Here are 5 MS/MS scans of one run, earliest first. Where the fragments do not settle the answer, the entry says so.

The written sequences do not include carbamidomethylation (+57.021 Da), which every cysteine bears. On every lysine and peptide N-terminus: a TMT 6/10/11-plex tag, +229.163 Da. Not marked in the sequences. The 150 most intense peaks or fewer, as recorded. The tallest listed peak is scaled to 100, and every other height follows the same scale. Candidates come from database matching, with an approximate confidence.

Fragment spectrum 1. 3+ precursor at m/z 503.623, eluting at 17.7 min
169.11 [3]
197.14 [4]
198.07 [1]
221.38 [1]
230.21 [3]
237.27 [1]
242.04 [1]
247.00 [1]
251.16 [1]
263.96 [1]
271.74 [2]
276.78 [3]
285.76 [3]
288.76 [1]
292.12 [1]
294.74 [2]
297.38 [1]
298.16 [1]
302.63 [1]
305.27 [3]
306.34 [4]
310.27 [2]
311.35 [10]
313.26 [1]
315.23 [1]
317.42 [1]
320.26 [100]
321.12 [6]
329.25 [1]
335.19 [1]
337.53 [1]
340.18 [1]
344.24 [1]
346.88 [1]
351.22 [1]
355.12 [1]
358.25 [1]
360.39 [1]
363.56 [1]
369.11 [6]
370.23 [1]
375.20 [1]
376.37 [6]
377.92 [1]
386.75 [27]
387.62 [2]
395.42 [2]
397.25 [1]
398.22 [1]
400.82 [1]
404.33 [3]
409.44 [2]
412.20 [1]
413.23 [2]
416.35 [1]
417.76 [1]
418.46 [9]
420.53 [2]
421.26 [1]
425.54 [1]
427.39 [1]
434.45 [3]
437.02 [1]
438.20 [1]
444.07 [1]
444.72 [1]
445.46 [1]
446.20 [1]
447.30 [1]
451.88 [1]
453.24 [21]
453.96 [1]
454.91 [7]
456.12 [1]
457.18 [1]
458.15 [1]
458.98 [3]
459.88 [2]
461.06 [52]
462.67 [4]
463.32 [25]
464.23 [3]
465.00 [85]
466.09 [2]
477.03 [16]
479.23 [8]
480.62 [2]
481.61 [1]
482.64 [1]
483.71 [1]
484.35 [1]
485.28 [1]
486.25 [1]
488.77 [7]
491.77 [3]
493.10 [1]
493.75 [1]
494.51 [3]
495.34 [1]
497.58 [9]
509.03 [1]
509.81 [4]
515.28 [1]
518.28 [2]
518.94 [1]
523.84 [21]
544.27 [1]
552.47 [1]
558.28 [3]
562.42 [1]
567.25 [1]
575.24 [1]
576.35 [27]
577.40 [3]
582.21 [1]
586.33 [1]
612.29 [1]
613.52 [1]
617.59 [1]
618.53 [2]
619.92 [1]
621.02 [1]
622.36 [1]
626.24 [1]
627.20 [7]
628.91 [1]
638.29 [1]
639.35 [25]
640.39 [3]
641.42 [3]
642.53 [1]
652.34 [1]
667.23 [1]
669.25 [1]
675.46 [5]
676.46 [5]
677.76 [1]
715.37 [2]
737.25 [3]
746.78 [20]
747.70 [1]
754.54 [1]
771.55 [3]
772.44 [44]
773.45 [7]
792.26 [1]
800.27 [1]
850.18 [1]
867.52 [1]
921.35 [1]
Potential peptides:
#1 RPSS(+79.97)PVISK (80%)
#2 RPS(+79.97)SPVISK (15%)
Too few site-determining ions to place the modification firmly.
Ions assigned, taking the likeliest candidate: b4-H3PO4++ = 320.26 | y1 = 376.37 | y5++ = 386.75 | b6-H3PO4++ = 418.46 | y2 = 463.32 | y2 13C = 464.23 | y7-H3PO4++ = 465.00 | p-H2O+++ = 497.58 | b7++ = 523.84 | y3 = 576.35 | y3 13C = 577.40 | b4-H3PO4 = 639.35 | b4-H3PO4 13C = 640.39 | y4 = 675.46 | b4 = 737.25 | y5 = 772.44 | y5 13C = 773.45

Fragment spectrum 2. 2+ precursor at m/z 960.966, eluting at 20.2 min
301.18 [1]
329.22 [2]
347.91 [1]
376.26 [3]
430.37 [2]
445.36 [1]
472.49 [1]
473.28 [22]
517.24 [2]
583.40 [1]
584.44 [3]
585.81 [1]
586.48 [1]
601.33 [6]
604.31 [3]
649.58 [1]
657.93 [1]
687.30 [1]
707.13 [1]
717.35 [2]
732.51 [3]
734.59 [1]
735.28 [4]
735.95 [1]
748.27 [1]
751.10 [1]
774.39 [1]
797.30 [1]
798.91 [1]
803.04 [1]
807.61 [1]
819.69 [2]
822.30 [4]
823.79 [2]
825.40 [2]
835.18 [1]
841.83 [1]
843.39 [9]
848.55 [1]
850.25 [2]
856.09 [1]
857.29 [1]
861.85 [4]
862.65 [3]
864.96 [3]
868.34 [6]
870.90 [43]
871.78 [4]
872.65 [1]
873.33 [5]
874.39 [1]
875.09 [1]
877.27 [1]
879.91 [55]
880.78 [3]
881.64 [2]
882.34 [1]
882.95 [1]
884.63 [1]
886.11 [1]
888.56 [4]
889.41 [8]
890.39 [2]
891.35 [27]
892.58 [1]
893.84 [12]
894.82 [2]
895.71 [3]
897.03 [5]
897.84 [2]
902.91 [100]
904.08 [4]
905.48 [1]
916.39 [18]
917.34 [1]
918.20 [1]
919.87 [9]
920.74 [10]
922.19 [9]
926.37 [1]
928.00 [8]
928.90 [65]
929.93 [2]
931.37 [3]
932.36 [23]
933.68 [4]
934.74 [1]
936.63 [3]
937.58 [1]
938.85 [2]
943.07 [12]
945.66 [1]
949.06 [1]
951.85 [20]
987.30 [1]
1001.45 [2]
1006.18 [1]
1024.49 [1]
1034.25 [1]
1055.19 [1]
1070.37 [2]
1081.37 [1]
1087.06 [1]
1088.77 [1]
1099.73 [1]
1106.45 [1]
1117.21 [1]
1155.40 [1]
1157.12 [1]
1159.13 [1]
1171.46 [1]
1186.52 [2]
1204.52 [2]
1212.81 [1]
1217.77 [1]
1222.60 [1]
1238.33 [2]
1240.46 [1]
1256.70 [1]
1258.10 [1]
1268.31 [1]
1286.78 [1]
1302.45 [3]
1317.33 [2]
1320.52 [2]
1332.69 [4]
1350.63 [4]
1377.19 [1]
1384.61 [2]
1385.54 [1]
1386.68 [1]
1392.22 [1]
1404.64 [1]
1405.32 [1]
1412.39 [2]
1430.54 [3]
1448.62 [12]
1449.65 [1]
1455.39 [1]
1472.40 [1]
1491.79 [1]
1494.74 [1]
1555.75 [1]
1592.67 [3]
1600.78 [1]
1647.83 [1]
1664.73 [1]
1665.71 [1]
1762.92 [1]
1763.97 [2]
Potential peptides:
#1 VTSSMSS(+79.97)PSM(+15.99)QPK (95%)
Ions assigned: y1 = 376.26 | b2 = 430.37 | y2 = 473.28 | y3-NH3 = 584.44 | y3 = 601.33 | b4 = 604.31 | b5-H2O = 717.35 | b5 = 735.28 | b6 = 822.30 | b7-H3PO4 = 891.35 | y6 = 932.36 | p-H2O++ = 951.85 | y7-H3PO4 = 1001.45 | b10-H2O = 1302.45 | b10 = 1320.52 | b11-H3PO4 = 1350.63 | b11-H2O = 1430.54 | b11 = 1448.62 | b11 13C = 1449.65 | y12 = 1592.67

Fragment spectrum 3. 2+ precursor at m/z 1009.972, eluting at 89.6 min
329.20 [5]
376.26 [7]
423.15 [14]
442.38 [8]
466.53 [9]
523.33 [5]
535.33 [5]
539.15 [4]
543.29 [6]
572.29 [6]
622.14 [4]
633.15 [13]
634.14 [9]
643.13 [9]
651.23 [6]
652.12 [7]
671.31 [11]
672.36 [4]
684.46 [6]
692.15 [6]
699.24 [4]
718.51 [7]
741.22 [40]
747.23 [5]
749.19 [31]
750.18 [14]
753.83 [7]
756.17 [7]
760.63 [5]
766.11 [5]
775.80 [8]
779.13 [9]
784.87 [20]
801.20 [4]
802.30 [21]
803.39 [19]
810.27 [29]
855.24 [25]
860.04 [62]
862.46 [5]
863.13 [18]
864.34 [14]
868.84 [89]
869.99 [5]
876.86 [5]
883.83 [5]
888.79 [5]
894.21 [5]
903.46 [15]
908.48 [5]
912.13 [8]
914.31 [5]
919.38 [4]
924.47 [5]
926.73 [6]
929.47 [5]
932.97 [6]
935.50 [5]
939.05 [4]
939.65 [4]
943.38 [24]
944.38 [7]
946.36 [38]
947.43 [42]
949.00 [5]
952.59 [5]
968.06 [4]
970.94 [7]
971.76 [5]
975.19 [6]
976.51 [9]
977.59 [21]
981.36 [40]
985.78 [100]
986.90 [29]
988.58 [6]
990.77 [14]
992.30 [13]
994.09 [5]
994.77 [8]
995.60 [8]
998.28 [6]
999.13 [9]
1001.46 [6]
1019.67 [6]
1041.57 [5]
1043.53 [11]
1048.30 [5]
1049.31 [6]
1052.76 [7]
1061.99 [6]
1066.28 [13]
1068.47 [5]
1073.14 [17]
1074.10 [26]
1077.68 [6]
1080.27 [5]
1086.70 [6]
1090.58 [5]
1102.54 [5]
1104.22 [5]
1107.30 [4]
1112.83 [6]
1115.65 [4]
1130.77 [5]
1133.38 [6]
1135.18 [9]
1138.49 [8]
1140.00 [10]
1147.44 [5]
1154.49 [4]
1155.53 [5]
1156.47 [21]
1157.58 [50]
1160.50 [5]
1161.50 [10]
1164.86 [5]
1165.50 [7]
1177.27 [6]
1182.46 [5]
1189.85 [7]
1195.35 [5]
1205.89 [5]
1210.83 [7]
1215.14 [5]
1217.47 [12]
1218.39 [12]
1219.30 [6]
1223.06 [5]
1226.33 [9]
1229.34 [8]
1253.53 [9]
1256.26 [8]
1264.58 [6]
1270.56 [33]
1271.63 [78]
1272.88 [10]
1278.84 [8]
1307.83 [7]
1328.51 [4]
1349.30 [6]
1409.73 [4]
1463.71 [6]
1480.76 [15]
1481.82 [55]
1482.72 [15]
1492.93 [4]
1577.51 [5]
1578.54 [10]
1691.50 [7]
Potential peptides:
#1 VLTQMGSPLNPISS(+79.97)VS(+79.97) (75%)
#2 VLTQMGSPLNPIS(+79.97)SVS(+79.97) (15%)
#3 VLTQMGSPLNPIS(+79.97)S(+79.97)VS (10%)
Too few site-determining ions to place the modification firmly.
Ions assigned, taking the likeliest candidate: b1 = 329.20 | b3 = 543.29 | y6-H3PO4 = 651.23 | y5 = 652.12 | b4 = 671.31 | b4 13C = 672.36 | y6 = 749.19 | y6 13C = 750.18 | b5 = 802.30 | y7 = 863.13 | b7 = 946.36 | b8 = 1043.53 | y9 = 1073.14 | b9-H2O = 1138.49 | b9 = 1156.47 | y11 = 1217.47 | b10-NH3 = 1253.53 | b10 = 1270.56 | b12-NH3 = 1463.71 | b12 = 1480.76 | y14 = 1577.51

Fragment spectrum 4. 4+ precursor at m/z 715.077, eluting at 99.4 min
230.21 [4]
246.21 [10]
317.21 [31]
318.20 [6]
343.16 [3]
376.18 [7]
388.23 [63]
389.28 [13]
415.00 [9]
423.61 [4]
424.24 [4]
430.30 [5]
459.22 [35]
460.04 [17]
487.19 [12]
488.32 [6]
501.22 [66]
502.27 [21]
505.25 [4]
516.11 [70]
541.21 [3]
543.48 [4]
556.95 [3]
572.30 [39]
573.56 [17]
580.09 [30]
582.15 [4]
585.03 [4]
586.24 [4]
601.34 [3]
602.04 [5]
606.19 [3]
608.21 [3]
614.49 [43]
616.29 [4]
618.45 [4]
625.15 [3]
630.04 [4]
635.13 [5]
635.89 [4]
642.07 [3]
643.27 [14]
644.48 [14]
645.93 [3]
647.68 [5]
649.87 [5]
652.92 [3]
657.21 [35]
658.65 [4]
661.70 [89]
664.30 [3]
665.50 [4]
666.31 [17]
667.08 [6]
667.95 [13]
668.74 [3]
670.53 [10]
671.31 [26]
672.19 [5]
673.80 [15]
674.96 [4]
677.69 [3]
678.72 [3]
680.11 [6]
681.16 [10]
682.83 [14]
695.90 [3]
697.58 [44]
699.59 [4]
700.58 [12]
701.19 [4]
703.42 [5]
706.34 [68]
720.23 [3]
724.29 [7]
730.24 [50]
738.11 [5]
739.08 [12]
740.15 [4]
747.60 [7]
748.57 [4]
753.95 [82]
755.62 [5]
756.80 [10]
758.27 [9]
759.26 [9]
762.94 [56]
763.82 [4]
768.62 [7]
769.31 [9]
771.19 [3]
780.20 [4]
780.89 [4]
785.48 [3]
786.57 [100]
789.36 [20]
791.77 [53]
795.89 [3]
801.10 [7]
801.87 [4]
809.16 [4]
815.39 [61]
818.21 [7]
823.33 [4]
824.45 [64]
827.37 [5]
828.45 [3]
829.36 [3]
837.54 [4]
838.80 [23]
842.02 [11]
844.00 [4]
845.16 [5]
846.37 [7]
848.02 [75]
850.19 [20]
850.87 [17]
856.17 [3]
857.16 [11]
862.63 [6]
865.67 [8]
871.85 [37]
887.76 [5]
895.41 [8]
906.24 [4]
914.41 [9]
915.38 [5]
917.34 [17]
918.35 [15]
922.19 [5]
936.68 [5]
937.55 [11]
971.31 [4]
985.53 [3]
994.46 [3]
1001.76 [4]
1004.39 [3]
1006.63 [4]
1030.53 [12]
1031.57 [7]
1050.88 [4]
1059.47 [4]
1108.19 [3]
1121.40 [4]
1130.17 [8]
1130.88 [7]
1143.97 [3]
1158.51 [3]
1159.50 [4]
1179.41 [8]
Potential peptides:
#1 LSAITMALQYGS(+79.97)ES(+79.97)EEDAALAAAR (80%)
#2 LSAITMALQY(+79.97)GSES(+79.97)EEDAALAAAR (10%)
#3 LSAITMALQY(+79.97)GS(+79.97)ESEEDAALAAAR (5%)
Too few site-determining ions to place the modification firmly.
Ions assigned, taking the likeliest candidate: y2 = 246.21 | y3 = 317.21 | b1 = 343.16 | y4 = 388.23 | y4 13C = 389.28 | b2 = 430.30 | y5 or b3 = 501.22 | y6 = 572.30 | b4 = 614.49 | y7 = 643.27 | y12++ = 657.21 | y8 = 758.27 | b13-H3PO4++ = 789.36 | y15++ = 850.19 | y16++ = 914.41 | b7 = 917.34 | b8 = 1030.53 | b8 13C = 1031.57 | b19-H3PO4++ or y21-H3PO4++ = 1130.17 | y21++ or b19++ = 1179.41

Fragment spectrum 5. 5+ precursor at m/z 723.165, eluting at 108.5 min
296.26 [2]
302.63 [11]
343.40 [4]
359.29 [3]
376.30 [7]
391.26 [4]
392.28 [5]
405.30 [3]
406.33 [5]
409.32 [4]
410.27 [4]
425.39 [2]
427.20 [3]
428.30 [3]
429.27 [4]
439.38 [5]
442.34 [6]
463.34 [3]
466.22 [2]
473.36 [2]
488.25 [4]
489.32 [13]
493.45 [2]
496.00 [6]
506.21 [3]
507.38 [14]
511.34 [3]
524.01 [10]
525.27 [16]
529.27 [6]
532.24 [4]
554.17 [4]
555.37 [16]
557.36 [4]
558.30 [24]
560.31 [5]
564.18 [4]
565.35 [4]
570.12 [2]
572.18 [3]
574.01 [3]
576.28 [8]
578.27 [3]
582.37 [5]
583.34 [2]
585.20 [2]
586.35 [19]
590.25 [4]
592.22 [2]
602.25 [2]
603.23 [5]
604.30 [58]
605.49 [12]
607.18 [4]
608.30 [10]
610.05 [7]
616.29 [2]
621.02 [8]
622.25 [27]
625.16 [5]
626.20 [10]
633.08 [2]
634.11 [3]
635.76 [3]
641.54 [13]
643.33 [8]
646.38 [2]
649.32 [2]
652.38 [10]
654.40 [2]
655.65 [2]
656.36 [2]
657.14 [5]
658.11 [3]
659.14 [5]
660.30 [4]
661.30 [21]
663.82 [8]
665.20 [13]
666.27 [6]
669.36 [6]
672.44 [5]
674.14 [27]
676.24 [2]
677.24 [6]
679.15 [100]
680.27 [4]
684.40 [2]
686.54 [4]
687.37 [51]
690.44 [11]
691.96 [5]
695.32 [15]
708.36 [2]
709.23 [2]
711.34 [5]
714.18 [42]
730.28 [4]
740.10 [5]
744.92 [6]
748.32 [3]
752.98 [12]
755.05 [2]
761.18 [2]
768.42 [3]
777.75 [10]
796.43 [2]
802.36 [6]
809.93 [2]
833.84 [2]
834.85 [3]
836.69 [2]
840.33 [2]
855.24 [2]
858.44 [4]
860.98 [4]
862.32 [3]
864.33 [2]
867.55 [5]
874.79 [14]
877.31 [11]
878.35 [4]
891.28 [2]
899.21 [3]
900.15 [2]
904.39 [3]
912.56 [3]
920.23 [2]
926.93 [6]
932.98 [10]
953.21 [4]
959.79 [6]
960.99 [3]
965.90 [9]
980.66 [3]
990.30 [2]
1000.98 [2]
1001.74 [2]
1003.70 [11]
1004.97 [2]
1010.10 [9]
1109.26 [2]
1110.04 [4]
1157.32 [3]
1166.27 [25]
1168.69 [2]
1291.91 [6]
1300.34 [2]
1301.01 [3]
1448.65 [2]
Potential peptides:
#1 AQPFGFIDS(+79.97)DTDAEEERIPATPVVIPMK (60%)
#2 AQPFGFIDSDT(+79.97)DAEEERIPATPVVIPMK (20%)
#3 AQPFGFIDSDTDAEEERIPAT(+79.97)PVVIPMK (10%)
Too few site-determining ions to place the modification firmly.
Ions assigned, taking the likeliest candidate: y3++ = 302.63 | y1 = 376.30 | b2 = 429.27 | y2-H2O = 489.32 | y2 = 507.38 | y3-H2O = 586.35 | y3 = 604.30 | y3 13C = 605.49 | y10++ = 641.54 | b5 = 730.28 | y21+++ = 874.79 | b6 = 877.31 | b6 13C = 878.35 | b18++ = 1166.27

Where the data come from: Origin (species): Homo sapiens. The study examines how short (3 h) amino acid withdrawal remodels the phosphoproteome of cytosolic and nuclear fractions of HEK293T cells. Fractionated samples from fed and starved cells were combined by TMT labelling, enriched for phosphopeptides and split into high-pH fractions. Recorded for this sample: strain: HEK293T; material: cells; extract: phosphopeptide enrichment (Fe-NTA); fraction: 6. The proteins had been digested by trypsin. Run on Orbitrap Fusion Lumos, fragmented with CID. Fragments were measured at unit resolution, so match them within 0.5 m/z.